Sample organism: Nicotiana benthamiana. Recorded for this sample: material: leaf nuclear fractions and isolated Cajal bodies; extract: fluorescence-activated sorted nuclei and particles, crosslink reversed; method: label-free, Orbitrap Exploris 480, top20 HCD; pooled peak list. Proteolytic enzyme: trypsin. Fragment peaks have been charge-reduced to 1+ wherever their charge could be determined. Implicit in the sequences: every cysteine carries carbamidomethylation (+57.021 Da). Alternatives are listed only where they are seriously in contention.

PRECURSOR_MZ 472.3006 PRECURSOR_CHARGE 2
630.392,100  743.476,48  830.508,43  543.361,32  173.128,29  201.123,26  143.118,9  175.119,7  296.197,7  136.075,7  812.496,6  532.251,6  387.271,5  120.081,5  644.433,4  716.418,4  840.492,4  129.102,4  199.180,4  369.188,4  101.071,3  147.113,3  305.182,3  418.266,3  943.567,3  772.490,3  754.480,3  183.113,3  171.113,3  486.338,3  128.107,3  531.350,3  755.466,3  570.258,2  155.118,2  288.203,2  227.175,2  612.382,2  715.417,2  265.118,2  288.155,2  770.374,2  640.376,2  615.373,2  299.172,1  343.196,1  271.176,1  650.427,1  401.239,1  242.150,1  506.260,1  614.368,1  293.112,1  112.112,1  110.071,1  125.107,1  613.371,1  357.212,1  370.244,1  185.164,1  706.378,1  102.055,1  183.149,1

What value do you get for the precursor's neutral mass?
It is 942.587 Da, since (m/z − 1.00728) × 2 gives that value.

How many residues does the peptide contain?
Residue count: 9.

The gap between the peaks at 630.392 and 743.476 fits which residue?
Subtraction gives 113.084, which matches the residue mass of leucine or isoleucine (L/I) (113.084).

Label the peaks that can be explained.
y1 = 175.119, y2 = 288.203, y3 = 387.271, y4 = 486.338, y5 = 543.361, y6 = 630.392, y7 = 743.476, y8 = 830.508, b2 = 201.123, b4 = 401.239, y2-NH3 = 271.176, y3-NH3 = 370.244, y6-H2O = 612.382, y6-NH3 = 613.371, y8-H2O = 812.496, b2-H2O = 183.113, b3-H2O = 296.197, a2 = 173.128, int. SIS = 288.155, int. SGVV = 343.196, int. ISGV = 357.212

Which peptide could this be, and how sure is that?
LSISGVVLR [confident, 99%]

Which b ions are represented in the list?
b2 and b4.

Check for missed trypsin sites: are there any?
No missed sites.

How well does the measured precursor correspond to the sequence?
Calculation gives m/z 472.3004, hence an error of +0.5 ppm.